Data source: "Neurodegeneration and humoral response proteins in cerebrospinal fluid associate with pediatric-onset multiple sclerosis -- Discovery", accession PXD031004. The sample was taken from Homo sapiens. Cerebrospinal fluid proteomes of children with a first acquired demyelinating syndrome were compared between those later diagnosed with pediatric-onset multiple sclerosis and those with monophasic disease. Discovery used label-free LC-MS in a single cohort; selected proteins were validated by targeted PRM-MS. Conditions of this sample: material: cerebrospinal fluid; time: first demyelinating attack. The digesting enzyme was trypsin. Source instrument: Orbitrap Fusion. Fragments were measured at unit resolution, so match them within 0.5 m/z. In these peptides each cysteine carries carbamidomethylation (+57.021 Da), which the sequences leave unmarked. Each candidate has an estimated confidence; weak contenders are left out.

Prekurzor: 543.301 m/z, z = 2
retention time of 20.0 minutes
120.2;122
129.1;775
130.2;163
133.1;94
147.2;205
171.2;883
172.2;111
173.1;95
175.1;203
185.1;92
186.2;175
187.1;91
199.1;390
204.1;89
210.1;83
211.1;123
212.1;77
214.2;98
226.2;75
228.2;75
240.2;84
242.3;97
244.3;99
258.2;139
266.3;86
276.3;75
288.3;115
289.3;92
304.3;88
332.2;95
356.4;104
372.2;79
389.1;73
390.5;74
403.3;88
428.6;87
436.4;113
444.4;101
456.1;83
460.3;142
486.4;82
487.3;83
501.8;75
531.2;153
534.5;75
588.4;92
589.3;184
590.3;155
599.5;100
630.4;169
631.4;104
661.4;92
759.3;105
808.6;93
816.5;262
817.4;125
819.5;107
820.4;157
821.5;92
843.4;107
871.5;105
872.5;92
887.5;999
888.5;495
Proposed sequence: VVAGEVQVQ(deam)R
Match confidence: 98%
Intensity explained: 42%
Bond coverage: 8 of 9
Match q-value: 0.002
Source protein: Immunoglobulin superfamily member 8 (IGSF8, Q969P0)
Protein positions: 95-104
Peak assignments: y1 +R 175.1, y2 +Q(deam) 304.3, y3 +V 403.3, y4 +Q 531.2, y5 +V 630.4, y6 +E 759.3, y7 +G 816.5, y8 +A 887.5, y8²⁺ 444.4, b2 +VV 199.1, a2 171.2, a3 242.3, parent-H2O²⁺ 534.5, y7 M+1 817.4, y8 M+1 888.5